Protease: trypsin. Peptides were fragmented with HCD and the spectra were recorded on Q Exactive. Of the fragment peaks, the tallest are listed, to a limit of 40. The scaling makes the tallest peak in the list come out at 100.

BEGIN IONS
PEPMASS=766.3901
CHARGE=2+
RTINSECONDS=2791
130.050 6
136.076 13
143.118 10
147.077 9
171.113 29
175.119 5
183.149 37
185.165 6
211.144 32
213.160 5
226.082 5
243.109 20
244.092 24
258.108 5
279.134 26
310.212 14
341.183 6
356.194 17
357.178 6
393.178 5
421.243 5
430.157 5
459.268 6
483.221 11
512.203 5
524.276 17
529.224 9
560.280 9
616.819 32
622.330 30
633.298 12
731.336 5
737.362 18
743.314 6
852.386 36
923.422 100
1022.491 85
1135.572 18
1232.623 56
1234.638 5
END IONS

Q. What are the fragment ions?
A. {"175.12": "y1", "459.27": "y4", "622.33": "y5", "737.36": "y6", "852.39": "y7", "923.42": "y8", "1022.49": "y9", "1135.57": "y10", "1232.62": "y11", "616.82": "y11^2", "171.11": "b2", "143.12": "a2", "183.15": "int PI-CO", "185.17": "int IV-CO", "211.14": "int PI", "213.16": "int IV", "310.21": "int PIV", "136.08": "immonium Y"}

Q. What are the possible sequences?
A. VAEPIVADDYAVNR (0.99)